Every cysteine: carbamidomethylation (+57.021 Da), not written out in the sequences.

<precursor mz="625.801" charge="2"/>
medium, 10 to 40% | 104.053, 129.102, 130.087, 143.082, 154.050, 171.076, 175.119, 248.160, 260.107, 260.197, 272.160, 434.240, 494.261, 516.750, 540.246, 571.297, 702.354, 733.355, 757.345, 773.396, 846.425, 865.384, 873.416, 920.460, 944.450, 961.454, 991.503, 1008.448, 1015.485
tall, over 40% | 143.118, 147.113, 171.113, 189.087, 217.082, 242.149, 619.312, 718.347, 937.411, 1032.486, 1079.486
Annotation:
147.113	y1 +K
494.261	y4 +PYS
702.354	y6 +HA
773.396	y7 +A
920.460	y8 +F
991.503	y9 +A
260.107	b3 +GAM
757.345	b8
129.102	y1-H2O
130.087	y1-NH3
104.053	imm M
Candidate sequences: {"GAMAFAHAPYSK": "98%"}
Modifications: none
Formula: C57H83N15O15S
Matched intensity: 20%
Cleavages seen: 6 of 11
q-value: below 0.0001
Measured neutral mass: 1249.587 Da
Apparently also in the isolation window: SEADFQHWTK, charge 2, m/z 624.78; its peaks: b2 217.082, y2 248.160, y3 434.240, y4 571.297, y6 846.425, y7 961.454, y8 1032.486

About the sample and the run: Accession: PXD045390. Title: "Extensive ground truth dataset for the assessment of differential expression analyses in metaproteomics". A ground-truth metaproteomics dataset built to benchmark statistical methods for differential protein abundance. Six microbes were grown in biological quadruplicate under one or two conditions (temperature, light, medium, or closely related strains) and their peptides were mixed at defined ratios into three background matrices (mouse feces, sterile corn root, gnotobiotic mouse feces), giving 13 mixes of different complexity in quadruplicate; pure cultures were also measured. Proteolytic enzyme: trypsin. Which instrument and fragmentation? Orbitrap Exploris 480 and HCD.